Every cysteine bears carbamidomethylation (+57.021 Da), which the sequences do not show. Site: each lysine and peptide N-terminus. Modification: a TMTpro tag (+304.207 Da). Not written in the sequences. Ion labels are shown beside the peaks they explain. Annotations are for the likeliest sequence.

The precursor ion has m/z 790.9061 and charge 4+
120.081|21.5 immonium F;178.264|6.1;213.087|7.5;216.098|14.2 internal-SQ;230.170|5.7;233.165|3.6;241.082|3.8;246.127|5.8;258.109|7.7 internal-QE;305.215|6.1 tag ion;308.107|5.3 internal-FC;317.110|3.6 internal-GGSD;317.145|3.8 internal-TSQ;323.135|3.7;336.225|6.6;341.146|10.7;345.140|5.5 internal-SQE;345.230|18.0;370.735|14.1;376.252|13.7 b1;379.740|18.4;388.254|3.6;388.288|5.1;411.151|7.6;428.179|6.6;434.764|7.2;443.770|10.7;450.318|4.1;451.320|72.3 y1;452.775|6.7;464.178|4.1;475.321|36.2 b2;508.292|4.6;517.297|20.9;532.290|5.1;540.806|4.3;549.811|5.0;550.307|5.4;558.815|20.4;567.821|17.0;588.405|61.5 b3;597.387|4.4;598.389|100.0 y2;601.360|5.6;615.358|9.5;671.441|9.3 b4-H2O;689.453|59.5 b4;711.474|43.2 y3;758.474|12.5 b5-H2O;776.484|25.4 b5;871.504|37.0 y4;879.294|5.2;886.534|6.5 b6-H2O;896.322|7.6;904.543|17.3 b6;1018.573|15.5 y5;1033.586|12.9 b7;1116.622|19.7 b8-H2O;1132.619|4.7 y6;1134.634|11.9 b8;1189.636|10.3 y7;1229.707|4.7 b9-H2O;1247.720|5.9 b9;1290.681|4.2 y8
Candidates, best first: {"AVLTSQETLFGGSDCTGNFCLFK": "near certain"}
Error: +2.7 ppm; Share of listed intensity explained: 70%; Backbone bonds with an ion: 17 of 22; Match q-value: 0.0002; Precursor neutral mass: 3159.595 Da

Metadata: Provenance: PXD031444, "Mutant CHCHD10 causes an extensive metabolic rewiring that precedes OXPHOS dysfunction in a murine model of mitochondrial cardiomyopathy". The biological source of the sample is Mus musculus. Digestion: trypsin. Instrument = Orbitrap Fusion Lumos; fragmentation = HCD.